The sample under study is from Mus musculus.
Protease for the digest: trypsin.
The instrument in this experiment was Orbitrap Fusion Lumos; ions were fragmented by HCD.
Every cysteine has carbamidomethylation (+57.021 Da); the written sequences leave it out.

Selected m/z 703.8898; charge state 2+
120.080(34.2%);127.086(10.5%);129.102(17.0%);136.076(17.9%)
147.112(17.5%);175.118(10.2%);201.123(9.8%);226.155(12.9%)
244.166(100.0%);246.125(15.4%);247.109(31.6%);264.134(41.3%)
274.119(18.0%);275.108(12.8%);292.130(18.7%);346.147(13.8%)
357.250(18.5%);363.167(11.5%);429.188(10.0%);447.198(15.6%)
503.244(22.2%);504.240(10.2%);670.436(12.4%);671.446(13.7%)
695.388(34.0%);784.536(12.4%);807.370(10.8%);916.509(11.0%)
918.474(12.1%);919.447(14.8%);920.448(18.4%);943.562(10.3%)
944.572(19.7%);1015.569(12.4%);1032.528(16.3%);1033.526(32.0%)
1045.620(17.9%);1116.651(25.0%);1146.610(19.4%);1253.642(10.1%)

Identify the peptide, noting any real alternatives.
QYATCLSLLLPK (99%)

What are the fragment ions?
y1-H2O at 129.102; immonium Y at 136.076; y1 at 147.112; internal LS at 201.123; y2-H2O at 226.155; y2 at 244.166; a2 at 264.134; b2-H2O at 274.119; b2 at 292.130; y3 at 357.250; b3 at 363.167; y8 at 943.562; b9-H2O at 1032.528

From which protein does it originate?
Vitamin K-dependent gamma-carboxylase (Ggcx, Q9QYC7), residues 446 to 457.

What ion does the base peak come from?
The m/z 244.166 peak is y2, meaning the last 2 residues (PK), charge 1+.